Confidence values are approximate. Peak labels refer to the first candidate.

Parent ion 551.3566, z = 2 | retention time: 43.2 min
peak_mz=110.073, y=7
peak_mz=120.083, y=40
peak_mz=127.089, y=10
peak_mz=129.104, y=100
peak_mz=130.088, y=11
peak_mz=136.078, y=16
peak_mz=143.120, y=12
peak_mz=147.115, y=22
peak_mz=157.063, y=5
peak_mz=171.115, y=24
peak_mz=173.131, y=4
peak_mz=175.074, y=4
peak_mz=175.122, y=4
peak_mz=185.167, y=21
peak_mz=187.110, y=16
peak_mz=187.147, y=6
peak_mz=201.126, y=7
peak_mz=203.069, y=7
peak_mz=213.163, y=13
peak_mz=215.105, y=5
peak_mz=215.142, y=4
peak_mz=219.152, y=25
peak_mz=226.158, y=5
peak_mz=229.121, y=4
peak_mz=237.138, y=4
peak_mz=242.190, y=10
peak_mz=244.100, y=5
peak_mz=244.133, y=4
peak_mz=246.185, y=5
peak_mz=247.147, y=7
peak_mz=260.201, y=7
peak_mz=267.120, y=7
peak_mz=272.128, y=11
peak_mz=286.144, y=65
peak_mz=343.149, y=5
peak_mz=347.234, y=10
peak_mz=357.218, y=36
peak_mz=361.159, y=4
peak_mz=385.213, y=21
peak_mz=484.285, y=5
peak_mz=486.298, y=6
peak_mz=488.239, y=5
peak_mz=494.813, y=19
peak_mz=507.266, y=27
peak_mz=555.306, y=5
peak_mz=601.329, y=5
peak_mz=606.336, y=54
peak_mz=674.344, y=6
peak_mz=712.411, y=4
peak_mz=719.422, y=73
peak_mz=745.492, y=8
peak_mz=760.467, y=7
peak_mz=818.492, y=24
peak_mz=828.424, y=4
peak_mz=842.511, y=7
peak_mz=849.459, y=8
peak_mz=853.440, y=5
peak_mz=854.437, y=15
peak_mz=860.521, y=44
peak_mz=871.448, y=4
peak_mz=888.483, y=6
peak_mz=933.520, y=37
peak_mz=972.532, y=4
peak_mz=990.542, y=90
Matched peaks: y1-H2O 129.10, y1-NH3 130.09, y1 147.12, b2 242.19, y2 260.20, b3 357.22, y9-NH3++ 486.30, y9++ 494.81, y7 745.49, b8 842.51, y8 860.52
Proposed sequence: LKDTSLALLK
Match confidence: very strong
Error: +16.4 ppm | Intensity explained: 26% | Bond coverage: 5 of 9 | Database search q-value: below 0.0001 | Neutral mass: 1100.699 Da | Order not fixed by the main ion series: T4-L8

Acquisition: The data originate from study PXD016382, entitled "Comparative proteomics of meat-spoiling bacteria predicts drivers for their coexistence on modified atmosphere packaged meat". Sample conditions: material: bacterial cells; medium: meat simulation medium; time: exponential growth phase. Digestion enzyme: trypsin. The instrument was Q Exactive HF-X, and the fragmentation method was HCD.